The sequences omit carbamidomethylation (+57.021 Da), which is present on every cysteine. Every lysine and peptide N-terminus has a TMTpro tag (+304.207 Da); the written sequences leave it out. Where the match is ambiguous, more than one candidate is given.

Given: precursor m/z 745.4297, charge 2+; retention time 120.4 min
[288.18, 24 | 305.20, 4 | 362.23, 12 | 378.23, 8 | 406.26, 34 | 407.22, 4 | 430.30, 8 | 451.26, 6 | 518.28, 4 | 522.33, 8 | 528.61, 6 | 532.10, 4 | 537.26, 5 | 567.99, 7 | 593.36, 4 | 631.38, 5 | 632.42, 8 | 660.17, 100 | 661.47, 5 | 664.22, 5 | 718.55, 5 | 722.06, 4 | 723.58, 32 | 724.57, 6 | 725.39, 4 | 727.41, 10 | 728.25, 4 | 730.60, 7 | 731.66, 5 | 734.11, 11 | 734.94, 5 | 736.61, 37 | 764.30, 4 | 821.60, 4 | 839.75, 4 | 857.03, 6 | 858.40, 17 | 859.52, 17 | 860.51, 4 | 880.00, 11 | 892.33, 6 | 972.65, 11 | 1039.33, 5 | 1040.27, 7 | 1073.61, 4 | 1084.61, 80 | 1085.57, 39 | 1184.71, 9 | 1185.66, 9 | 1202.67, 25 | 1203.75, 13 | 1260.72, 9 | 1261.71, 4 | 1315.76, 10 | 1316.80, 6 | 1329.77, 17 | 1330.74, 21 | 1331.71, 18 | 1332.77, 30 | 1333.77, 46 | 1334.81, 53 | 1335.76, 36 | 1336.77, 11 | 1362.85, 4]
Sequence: TPENLITEIR
Reliability: 99%
Next best: none in contention
Molecular formula: C59[13C]7H113N15[15N]2O21
Error: -1.6 ppm
Protein: HAUS augmin-like complex subunit 6 (HAUS6, Q7Z4H7)
Location: 584-593
Measured neutral mass: 1488.845 Da
Stretches of unproven order: P2-E3, N4-L5
Assigned peaks:
[288.18, 24 "y2+" | 305.20, 4 "n/a" | 362.23, 12 "n/a" | 378.23, 8 "a1+" | 406.26, 34 "b1+" | 407.22, 4 "b1+ 13C" | 430.30, 8 "n/a" | 451.26, 6 "n/a" | 518.28, 4 "y4+" | 522.33, 8 "n/a" | 528.61, 6 "n/a" | 532.10, 4 "n/a" | 537.26, 5 "n/a" | 567.99, 7 "n/a" | 593.36, 4 "n/a" | 631.38, 5 "y5+" | 632.42, 8 "b3+" | 660.17, 100 "n/a" | 661.47, 5 "n/a" | 664.22, 5 "n/a" | 718.55, 5 "a4+" | 722.06, 4 "n/a" | 723.58, 32 "n/a" | 724.57, 6 "n/a" | 725.39, 4 "n/a" | 727.41, 10 "y6-NH3+" | 728.25, 4 "y6-NH3+ 13C" | 730.60, 7 "n/a" | 731.66, 5 "n/a" | 734.11, 11 "n/a" | 734.94, 5 "n/a" | 736.61, 37 "parent-H2O++" | 764.30, 4 "n/a" | 821.60, 4 "n/a" | 839.75, 4 "n/a" | 857.03, 6 "n/a" | 858.40, 17 "y7+" | 859.52, 17 "b5+" | 860.51, 4 "b5+ 13C" | 880.00, 11 "n/a" | 892.33, 6 "n/a" | 972.65, 11 "b6+" | 1039.33, 5 "n/a" | 1040.27, 7 "n/a" | 1073.61, 4 "b7+" | 1084.61, 80 "y9+" | 1085.57, 39 "y9+ 13C" | 1184.71, 9 "b8-H2O+" | 1185.66, 9 "n/a" | 1202.67, 25 "b8+" | 1203.75, 13 "b8+ 13C" | 1260.72, 9 "n/a" | 1261.71, 4 "n/a" | 1315.76, 10 "b9+" | 1316.80, 6 "b9+ 13C" | 1329.77, 17 "n/a" | 1330.74, 21 "n/a" | 1331.71, 18 "n/a" | 1332.77, 30 "n/a" | 1333.77, 46 "n/a" | 1334.81, 53 "n/a" | 1335.76, 36 "n/a" | 1336.77, 11 "n/a" | 1362.85, 4 "n/a"]

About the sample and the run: Organism(s): Homo sapiens. Conditions of this sample: strain: HEK293A; material: cells; extract: streptavidin pulldown of biotinylated proteins; multiplexed conditions: Galphaq(Q209L)-TurboID, Galphaq(wild type)-TurboID, TurboID-CaaX control. The protease here was trypsin. Note that the data were acquired on Orbitrap Fusion with CID fragmentation. Fragment masses are of low resolution, good to about 0.5 m/z.